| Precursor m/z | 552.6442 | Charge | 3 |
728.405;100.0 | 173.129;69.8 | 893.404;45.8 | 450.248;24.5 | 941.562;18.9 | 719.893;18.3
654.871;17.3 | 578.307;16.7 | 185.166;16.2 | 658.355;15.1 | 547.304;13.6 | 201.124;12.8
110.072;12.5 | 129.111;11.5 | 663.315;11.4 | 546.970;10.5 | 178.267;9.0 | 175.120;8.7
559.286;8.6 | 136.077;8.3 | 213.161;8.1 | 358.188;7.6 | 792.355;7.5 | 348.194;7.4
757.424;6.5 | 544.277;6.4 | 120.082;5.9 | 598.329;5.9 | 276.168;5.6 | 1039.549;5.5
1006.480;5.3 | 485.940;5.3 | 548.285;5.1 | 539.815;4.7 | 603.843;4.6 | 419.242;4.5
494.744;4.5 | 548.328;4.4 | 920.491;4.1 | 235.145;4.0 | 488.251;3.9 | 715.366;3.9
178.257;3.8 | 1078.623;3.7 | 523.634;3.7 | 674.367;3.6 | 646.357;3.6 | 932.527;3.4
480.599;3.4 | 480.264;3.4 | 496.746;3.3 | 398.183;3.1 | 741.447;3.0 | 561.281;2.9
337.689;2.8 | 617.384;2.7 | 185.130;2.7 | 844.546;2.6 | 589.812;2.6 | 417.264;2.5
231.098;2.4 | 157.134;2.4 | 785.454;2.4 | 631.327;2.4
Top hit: SIFLRPINHQGFAR (confidence 0.99)
PTMs: none | Monoisotopic mass: 1654.9056 Da | Precursor mass error: +3.1 ppm | Explained intensity: 62% | Bond coverage: 9 of 13 | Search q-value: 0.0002 | Protein: Hypothetical conserved protein (RHE_PA00003, Q2K294) | Position in protein: 257-270 | Neutral mass: 1654.911 Da
Annotation:
| m/z | ion |
|---|---|
| 110.072 | imm. H |
| 120.082 | imm. F |
| 173.129 | a2 |
| 175.120 | y1 |
| 201.124 | b2 |
| 348.194 | b3 |
| 358.188 | y6++ |
| 417.264 | int(FLR) |
| 450.248 | y4 |
| 485.940 | y12+++ |
| 523.634 | y13+++ |
| 539.815 | b9++ |
| 546.970 | prec-NH3+++ |
| 547.304 | prec-NH3+++ 13C |
| 561.281 | y5-NH3 |
| 578.307 | y5 |
| 589.812 | y10-NH3++ |
| 598.329 | y10++ |
| 603.843 | b10++ |
| 617.384 | b5 |
| 646.357 | y11-NH3++ |
| 654.871 | y11++ |
| 715.366 | y6 |
| 719.893 | y12-NH3++ |
| 728.405 | y12++ |
| 941.562 | b8 |
| 1039.549 | y9 |
| 1078.623 | b9 |
Likely also present: LAYVVAPDTR, charge 2, m/z 552.81; its peaks: b2 185.130, y2 276.168, y4 488.251, y5 559.286, y6 658.355, y7 757.424, y8 920.491

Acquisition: The sample was prepared from Rhizobium etli CFN 42. The digest was prepared with trypsin. Acquisition: HCD on LTQ.